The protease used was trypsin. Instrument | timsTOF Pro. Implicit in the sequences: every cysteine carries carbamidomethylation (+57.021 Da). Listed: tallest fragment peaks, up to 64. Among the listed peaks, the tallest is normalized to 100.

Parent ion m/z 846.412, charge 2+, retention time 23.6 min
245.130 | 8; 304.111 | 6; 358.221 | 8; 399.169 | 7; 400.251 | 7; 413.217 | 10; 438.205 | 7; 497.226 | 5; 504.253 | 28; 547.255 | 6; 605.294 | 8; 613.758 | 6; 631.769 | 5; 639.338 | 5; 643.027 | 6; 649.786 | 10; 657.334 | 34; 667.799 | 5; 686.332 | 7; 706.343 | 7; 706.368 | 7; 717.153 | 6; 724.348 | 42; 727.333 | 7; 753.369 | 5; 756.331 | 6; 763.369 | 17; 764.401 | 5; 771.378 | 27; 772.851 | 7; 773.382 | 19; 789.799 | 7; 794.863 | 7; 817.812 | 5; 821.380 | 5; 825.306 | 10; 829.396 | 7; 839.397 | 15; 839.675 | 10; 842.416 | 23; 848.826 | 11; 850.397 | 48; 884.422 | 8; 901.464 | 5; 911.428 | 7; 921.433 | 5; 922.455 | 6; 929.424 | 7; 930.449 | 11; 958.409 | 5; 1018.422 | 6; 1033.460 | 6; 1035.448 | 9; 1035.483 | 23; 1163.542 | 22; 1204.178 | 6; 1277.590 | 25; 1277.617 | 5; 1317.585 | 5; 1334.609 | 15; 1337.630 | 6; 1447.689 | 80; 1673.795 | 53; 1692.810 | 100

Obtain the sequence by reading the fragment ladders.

The precursor m/z of 846.412 at charge 2+ translates to a neutral mass of 1690.809 Da.

y ions: C-terminus first, starting mass water plus a proton (19.018):
y ion 504.253: +485.235 = a gap of unknown composition
y ion 605.294: +101.041 = T
y ion 706.343: +101.049 = T
y ion 763.369: +57.026 = G
y ion 850.397: +87.028 = S
y ion 921.433: +71.036 = A
y ion 1035.483: +114.050 = N
y ion 1163.542: +128.059 = Q
y ion 1277.590: +114.048 = N
y ion 1334.609: +57.019 = G
y ion 1447.689: +113.080 = L/I
Remaining mass between the last y ion and MH+: 244.13 = a mass that would fit F + P, or L/I + M

b ions in order from the N-terminus, measured from a proton (1.007):
b2 245.130: +244.123 = a mass that would fit F + P, or L/I + M
b3 358.221: +113.091 = L/I
b ion 657.334: +299.113 = a gap of unknown composition
b ion 771.378: +114.044 = N
b ion 842.416: +71.038 = A

Putting the steps together: [244.123 Da]LGNQNASGTT[485.235 Da]. This is not a full sequence. L is written for L/I.

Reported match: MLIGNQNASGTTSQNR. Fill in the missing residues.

ML accounts for the 244.123 gap (calc. 244.125).
SQNR accounts for the 485.235 gap (calc. 485.235).
The peptide's calculated mass is 1690.806 Da.

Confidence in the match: 0.99
Fragment annotation:
ion	m/z
b2	245.13
b3	358.22
int. IGNQ	413.22
y4	504.25
y5	605.29
b6-18	639.34
b6	657.33
y13^2	667.80
y6	706.34
y14^2	724.35
b7-18	753.37
y7	763.37
b7	771.38
b8	842.42
y8	850.40
b9-18	911.43
y9	921.43
y10	1035.48
y11	1163.54
y12	1277.59
y13-17	1317.59
y13	1334.61
y14	1447.69